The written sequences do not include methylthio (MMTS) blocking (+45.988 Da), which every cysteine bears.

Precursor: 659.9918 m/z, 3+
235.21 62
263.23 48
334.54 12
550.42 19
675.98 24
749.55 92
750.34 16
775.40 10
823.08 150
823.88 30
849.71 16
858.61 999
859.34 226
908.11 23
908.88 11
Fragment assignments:
y11(2+) 675.98
y12(2+) 749.55
y13(2+) 823.08
y14(2+) 858.61
y15(2+) 908.11
b2 263.23
a2 235.21
ID: YVAFFNHPDIDGWQIR (90%)
Elemental formula: C94H128N24O24
Calculated mass: 1976.9533 Da
Mass error: +0.1 ppm
Matched intensity: 80%
Cleavages seen: 5 of 15
Protein: Cytochrome c oxidase subunit 5A, mitochondrial (BEMITA_LOCUS11841, A0A9P0F7X4)
Protein positions: 50-65
Taxon: Bemisia tabaci
Precursor neutral mass: 1976.954 Da

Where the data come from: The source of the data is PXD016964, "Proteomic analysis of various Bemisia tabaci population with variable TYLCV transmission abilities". Species of origin: Bemisia tabaci. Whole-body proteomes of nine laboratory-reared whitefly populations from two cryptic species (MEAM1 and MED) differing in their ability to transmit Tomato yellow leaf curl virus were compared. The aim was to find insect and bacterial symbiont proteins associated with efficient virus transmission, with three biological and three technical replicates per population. Sample conditions: material: whole adult insects; medium: cotton seedlings. The proteins had been digested by trypsin. Instrument | LTQ Orbitrap Velos. Fragment m/z values are accurate only to about 0.5.